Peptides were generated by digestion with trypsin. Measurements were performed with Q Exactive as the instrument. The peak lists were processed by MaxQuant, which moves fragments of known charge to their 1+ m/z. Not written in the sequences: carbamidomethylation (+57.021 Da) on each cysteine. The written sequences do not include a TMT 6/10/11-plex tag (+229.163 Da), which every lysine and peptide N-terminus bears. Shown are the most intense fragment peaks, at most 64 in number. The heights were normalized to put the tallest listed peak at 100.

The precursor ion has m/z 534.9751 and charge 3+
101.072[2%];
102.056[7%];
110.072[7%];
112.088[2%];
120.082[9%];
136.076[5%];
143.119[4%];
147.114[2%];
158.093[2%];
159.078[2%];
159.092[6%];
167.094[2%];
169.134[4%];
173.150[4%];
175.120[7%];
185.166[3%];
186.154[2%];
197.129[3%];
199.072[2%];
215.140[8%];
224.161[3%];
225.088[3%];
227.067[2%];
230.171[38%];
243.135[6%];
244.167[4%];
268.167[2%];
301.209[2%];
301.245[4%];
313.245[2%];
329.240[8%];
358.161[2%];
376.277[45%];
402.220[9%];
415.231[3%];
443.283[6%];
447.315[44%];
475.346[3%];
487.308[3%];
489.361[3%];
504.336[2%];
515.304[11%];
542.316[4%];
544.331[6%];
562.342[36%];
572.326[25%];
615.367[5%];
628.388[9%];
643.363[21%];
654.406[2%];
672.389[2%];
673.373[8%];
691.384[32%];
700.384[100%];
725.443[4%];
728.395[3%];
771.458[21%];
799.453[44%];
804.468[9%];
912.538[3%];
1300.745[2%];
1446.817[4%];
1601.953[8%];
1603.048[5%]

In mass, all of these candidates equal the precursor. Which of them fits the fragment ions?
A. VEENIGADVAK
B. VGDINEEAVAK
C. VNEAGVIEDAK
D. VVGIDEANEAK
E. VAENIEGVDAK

C, namely VNEAGVIEDAK.

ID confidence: 99%
Fragment annotation:
102.056 → imm(E)
215.140 → internal IE-CO
224.161 → y2^2
230.171 → tag ion
243.135 → internal IE
301.245 → a1
329.240 → b1
358.161 → internal IED
376.277 → y1
443.283 → b2
447.315 → y2
544.331 → a3
562.342 → y3
572.326 → b3
615.367 → a4
643.363 → b4
672.389 → a5
673.373 → y4-H2O
691.384 → y4
700.384 → b5
771.458 → a6
799.453 → b6
804.468 → y5
912.538 → b7